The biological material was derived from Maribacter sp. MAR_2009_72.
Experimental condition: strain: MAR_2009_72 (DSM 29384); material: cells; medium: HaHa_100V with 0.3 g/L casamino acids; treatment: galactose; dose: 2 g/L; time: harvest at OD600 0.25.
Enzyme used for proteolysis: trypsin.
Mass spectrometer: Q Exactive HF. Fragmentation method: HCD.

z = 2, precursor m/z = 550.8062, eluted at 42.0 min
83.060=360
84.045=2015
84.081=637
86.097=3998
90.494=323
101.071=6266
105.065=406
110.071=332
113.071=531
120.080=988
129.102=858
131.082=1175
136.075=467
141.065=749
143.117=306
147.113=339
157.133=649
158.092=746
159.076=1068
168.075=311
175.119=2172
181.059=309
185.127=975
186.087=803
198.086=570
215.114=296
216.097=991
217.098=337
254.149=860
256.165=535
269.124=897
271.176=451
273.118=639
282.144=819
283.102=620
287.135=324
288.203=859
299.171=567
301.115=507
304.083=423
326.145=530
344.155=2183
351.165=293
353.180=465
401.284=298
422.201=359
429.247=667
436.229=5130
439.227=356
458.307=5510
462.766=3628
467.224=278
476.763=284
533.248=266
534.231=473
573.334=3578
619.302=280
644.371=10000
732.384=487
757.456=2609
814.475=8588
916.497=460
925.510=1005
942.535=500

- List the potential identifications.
  ASQGIADGLIR (prob. 99%)

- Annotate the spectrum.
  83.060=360 [n/a]
84.045=2015 [immonium Q-NH3]
84.081=637 [n/a]
86.097=3998 [immonium L/I]
90.494=323 [n/a]
101.071=6266 [immonium Q]
105.065=406 [n/a]
110.071=332 [n/a]
113.071=531 [n/a]
120.080=988 [n/a]
129.102=858 [n/a]
131.082=1175 [a2]
136.075=467 [n/a]
141.065=749 [b2-H2O]
143.117=306 [n/a]
147.113=339 [n/a]
157.133=649 [IA-CO internal]
158.092=746 [y1-NH3]
159.076=1068 [b2]
168.075=311 [n/a]
175.119=2172 [y1]
181.059=309 [n/a]
185.127=975 [IA internal]
186.087=803 [QG internal]
198.086=570 [SQ-H2O internal]
215.114=296 [n/a]
216.097=991 [SQ internal]
217.098=337 [n/a]
254.149=860 [n/a]
256.165=535 [n/a]
269.124=897 [b3-H2O]
271.176=451 [y2-NH3]
273.118=639 [SQG internal]
282.144=819 [n/a]
283.102=620 [n/a]
287.135=324 [b3]
288.203=859 [y2]
299.171=567 [QGI internal]
301.115=507 [n/a]
304.083=423 [n/a]
326.145=530 [b4-H2O]
344.155=2183 [b4]
351.165=293 [n/a]
353.180=465 [n/a]
401.284=298 [y3]
422.201=359 [n/a]
429.247=667 [n/a]
436.229=5130 [n/a]
439.227=356 [b5-H2O]
458.307=5510 [y4]
462.766=3628 [y9-H2O++]
467.224=278 [n/a]
476.763=284 [n/a]
533.248=266 [n/a]
534.231=473 [n/a]
573.334=3578 [y5]
619.302=280 [n/a]
644.371=10000 [y6]
732.384=487 [n/a]
757.456=2609 [y7]
814.475=8588 [y8]
916.497=460 [n/a]
925.510=1005 [y9-NH3]
942.535=500 [y9]